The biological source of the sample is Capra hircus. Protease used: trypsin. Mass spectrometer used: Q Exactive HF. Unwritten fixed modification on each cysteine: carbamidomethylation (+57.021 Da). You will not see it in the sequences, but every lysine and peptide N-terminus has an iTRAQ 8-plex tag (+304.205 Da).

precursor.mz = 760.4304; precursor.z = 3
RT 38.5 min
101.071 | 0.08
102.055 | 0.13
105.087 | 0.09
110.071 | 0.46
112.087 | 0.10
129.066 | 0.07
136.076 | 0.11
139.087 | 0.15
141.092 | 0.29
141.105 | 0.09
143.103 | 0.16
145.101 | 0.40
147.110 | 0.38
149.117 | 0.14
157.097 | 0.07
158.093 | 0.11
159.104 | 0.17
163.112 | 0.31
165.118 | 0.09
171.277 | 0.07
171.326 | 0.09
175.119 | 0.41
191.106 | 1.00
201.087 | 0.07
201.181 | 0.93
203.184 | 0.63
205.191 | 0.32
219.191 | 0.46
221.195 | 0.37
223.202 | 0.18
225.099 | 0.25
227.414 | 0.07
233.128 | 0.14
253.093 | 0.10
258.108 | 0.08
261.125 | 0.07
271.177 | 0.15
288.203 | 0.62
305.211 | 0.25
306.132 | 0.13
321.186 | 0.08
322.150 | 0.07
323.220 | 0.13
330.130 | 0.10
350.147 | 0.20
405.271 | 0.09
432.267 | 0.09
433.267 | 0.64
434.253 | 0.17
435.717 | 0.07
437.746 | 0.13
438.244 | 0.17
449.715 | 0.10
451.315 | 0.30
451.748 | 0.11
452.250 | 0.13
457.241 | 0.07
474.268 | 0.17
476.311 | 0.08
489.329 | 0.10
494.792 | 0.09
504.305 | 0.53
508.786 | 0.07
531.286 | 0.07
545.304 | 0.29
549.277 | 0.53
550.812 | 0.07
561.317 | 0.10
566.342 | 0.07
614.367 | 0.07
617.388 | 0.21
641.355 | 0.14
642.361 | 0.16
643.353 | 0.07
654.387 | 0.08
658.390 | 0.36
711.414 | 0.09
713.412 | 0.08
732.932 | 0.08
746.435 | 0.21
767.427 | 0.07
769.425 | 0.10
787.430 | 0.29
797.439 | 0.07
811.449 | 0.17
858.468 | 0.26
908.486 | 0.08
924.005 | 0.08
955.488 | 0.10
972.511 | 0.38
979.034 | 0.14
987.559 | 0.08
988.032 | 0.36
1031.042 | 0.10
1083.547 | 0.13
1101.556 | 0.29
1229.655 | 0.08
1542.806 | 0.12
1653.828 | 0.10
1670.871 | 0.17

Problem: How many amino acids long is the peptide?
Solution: A total of 15 residues.

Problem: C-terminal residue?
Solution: R = arginine.

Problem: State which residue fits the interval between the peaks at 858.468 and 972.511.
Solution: Taking the difference yields 114.043, in agreement with asparagine (N), residue mass 114.043.

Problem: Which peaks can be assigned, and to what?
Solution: 175.119 y1+ +R, 288.203 y2+ +L, 474.268 y4+ +GE, 545.304 y5+ +A, 658.390 y6+ +L, 787.430 y7+ +E, 858.468 y8+ +A, 972.511 y9+ +N, 1101.556 y10+ +E, 767.427 y11++ +K, 924.005 y14++ +ALE, 433.267 b1+ +Q, 504.305 b2+ +A, 617.388 b3+ +L, 746.435 b4+ +E, 654.387 b6++ +KE, 711.414 b7++ +N, 811.449 b9++ +AE, 158.093 y1-NH3+, 271.177 y2-NH3+, 457.241 y4-NH3+, 641.355 y6-NH3+, 321.186 y6-NH3++, 769.425 y7-H2O+, 955.488 y9-NH3+, 1083.547 y10-H2O+, 987.559 b13-H2O++, 988.032 b13-NH3++, 405.271 a1+, 476.311 a2+, 258.108 AGE internal, 101.071 imm Q, 102.055 imm E, 112.087 imm R-NH3, 305.211 cleaved tag

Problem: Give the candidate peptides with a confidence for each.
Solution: {"QALEKENAELAGELR": "very high"}